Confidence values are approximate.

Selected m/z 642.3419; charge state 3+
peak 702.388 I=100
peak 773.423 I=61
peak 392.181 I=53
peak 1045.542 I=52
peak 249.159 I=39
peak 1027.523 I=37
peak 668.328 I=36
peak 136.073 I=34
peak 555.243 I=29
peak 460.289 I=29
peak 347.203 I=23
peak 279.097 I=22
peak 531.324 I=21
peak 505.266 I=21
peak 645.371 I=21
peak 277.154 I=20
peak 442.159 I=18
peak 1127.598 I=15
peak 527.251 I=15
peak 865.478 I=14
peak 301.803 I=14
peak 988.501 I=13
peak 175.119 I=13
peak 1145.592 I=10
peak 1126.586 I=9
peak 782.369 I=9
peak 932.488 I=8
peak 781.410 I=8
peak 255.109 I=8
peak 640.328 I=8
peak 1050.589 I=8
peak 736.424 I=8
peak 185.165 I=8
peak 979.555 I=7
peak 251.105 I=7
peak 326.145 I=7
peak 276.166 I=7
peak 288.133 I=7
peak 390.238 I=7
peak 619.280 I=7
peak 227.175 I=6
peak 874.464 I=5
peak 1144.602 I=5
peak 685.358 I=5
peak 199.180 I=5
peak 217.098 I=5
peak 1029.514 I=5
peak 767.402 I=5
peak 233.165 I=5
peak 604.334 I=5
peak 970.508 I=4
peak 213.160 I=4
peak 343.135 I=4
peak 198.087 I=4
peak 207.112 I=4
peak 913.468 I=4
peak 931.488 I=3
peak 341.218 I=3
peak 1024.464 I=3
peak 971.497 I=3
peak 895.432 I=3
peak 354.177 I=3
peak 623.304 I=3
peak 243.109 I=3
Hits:
1) IYDYIIVGGGTAGNALATR	very strong
Modifications: none
Calculated monoisotopic mass: 1924.0054 Da
Precursor mass error: -0.8 ppm
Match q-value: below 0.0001
Source protein: Glucose-methanol-choline oxidoreductase N-terminal domain-containing protein (SMACR_00180, A0A8S9A8V0)
Residues: 29-47
Protein's organism: Sordaria macrospora
Precursor neutral mass: 1924.004 Da
Order taken from the database: I1-Y2
Assigned peaks: y1 +R (175.119), y2 +T (276.166), y3 +A (347.203), y4 +L (460.289), y5 +A (531.324), y6 +N (645.371), y7 +G (702.388), y8 +A (773.423), y9 +T (874.464), y10 +G (931.488), y12 +GG (1045.542), y13 +V (1144.602), b2 +IY (277.154), b3 +D (392.181), b4 +Y (555.243), b5 +I (668.328), b6 +I (781.410), y7-NH3 (685.358), y11-H2O (970.508), y11-NH3 (971.497), y12-H2O (1027.523), y13-H2O (1126.586), a2 (249.159), a4 (527.251), a5 (640.328), int. IV-CO (185.165), int. II-CO (199.180), int. IV (213.160), int. II (227.175), int. AGN (243.109), int. YD (279.097), int. YII (390.238), int. YDY (442.159), int. DYII (505.266), imm. Y (136.073)

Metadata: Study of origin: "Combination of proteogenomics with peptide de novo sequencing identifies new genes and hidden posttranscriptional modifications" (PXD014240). In terms of species, the sample is from Sordaria macrospora. Sample conditions: strain: R19027 (wild type); genotype: wild type; genome: PRJNA391581; material: mycelium; time: 7 days; medium: BMM liquid medium; method: trypsin digestion, pH 8. The peptides come from proteins digested with trypsin.